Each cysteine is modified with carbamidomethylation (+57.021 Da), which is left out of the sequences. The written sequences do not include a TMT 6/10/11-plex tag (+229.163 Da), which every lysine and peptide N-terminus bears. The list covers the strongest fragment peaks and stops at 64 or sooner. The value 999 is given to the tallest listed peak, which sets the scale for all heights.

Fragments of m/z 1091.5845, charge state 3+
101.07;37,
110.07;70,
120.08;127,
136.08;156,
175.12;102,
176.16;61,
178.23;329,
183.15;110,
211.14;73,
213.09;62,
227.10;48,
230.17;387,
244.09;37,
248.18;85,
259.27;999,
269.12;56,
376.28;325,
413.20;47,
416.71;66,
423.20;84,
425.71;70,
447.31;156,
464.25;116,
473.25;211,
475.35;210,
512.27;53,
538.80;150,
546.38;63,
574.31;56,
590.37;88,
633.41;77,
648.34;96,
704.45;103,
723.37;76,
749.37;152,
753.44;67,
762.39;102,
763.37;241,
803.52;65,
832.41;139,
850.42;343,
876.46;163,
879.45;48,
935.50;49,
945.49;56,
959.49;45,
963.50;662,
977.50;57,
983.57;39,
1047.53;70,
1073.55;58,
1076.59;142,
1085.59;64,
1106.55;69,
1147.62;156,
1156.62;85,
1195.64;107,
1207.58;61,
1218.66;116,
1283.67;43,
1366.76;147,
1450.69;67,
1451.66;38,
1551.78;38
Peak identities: 376.28 y1 | 447.31 y2 | 546.38 y3 | 633.41 y4 | 704.45 y5 | 803.52 y6 | 1283.67 y10 | 1551.78 y13 | 749.37 b5 | 850.42 b6 | 963.50 b7 | 1076.59 b8 | 1147.62 b9 | 1218.66 b10 | 832.41 b6-H2O | 945.49 b7-H2O | 935.50 a7 | 269.12 internal NPG | 120.08 imm F | 136.08 imm Y | 230.17 cleaved tag
Match: GAEFDTLLAAYIINPGNSYDDVASVAK - 0.90
Modifications: only the fixed ones; Calculated mass: 3271.7018 Da; Mass error: +9.1 ppm; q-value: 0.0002; Source protein: DNA polymerase I (polA, O34996); Residues: 393-419; Organism: Bacillus subtilis; Neutral mass: 3271.732 Da

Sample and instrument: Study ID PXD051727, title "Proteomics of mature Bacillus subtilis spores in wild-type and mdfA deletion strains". The material is from Bacillus subtilis PY79. The proteins underwent trypsin digestion. For these measurements the instrument was Orbitrap Fusion.